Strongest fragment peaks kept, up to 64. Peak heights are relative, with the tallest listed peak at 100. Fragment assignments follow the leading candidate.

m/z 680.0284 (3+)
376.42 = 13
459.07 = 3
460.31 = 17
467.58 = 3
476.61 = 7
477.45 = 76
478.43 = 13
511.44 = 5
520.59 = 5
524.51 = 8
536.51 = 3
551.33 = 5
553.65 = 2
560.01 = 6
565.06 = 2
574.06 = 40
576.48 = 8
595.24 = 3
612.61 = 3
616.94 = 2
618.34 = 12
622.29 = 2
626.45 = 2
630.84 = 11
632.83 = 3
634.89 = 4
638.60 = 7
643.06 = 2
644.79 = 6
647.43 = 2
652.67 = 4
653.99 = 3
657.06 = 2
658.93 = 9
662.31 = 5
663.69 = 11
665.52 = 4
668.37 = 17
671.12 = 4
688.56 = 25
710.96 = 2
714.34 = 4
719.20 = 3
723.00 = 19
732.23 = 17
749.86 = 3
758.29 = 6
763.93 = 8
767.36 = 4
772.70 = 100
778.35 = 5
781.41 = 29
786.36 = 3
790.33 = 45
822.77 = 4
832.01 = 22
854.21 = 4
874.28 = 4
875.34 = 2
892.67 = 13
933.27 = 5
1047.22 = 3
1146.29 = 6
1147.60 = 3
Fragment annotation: b12-H2O(2+) at 772.70, y2 at 477.45, b8(2+) at 574.06, b12(2+) at 781.41, b10(2+) at 688.56, b13(2+) at 832.01, b11-H2O(2+) at 723.00, b11(2+) at 732.23, y1 at 376.42, y6 at 892.67, y2+i at 478.43, b9(2+) at 630.84, y4 at 663.69, b7(2+) at 524.51, y3 at 576.48
Candidate sequences:
  (+229.16)-LC(+57.02)VP(+15.99)AM(+15.99)NVNDSVTK(+229.16) - 30%

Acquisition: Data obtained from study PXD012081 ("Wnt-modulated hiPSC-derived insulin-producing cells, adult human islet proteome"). The material is from Homo sapiens. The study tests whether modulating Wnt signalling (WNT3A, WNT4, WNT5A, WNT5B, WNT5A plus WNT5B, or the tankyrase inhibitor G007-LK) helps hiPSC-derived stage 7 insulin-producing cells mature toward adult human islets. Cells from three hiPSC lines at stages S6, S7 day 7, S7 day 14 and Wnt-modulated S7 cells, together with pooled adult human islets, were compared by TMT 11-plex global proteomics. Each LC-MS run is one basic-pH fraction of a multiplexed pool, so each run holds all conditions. Sample details: run type: fraction series; material: hiPSC-derived pancreatic endocrine cells and adult pancreatic islets (mixed in TMT pool); extract: basic pH reversed-phase peptide fraction. The digest was prepared with trypsin. The spectra come from Orbitrap Fusion, and fragmentation was by CID. Fragments were measured at unit resolution, so match them within 0.5 m/z.